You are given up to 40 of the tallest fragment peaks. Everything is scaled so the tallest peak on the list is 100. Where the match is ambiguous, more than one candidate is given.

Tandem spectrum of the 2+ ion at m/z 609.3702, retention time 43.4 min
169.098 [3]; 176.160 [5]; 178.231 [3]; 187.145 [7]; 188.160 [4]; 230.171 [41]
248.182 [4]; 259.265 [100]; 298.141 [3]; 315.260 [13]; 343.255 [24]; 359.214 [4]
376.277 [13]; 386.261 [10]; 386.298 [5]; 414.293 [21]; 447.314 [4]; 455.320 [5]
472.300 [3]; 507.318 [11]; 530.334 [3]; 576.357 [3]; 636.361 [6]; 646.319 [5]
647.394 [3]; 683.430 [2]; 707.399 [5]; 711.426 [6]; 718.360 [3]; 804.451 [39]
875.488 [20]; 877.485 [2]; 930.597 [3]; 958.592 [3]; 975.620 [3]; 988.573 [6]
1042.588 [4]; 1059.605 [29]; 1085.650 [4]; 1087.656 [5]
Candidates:
#1 (tmt)-LAPAEMK(tmt) (high)
Modifications: a TMT 6/10/11-plex tag on the N-terminus and a TMT 6/10/11-plex tag on K7; Backbone bonds with an ion: 6 of 6; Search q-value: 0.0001; Protein match: Dihydrolipoyllysine-residue acetyltransferase component of pyruvate dehydrogenase complex (pdhC, P21883); Position in protein: 348-354; Species: Bacillus subtilis; Measured neutral mass: 1216.726 Da
Assignments: {"230.17": "cleaved tag", "298.14": "int. PAE", "315.26": "a1", "343.26": "b1", "376.28": "y1", "386.30": "a2", "414.29": "b2", "507.32": "y2", "636.36": "y3", "683.43": "a5", "707.40": "y4", "711.43": "b5", "804.45": "y5", "875.49": "y6"}

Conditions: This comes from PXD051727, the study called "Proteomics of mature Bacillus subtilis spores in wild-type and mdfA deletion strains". Species sampled: Bacillus subtilis PY79. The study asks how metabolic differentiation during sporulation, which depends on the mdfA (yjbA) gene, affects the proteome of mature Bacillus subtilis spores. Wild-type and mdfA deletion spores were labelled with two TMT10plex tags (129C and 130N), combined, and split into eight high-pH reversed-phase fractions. Sample details: strain: PY79; material: mature spores; extract: high pH reversed-phase peptide fraction; fraction: 4. The digest was prepared with trypsin. Recorded on Orbitrap Fusion.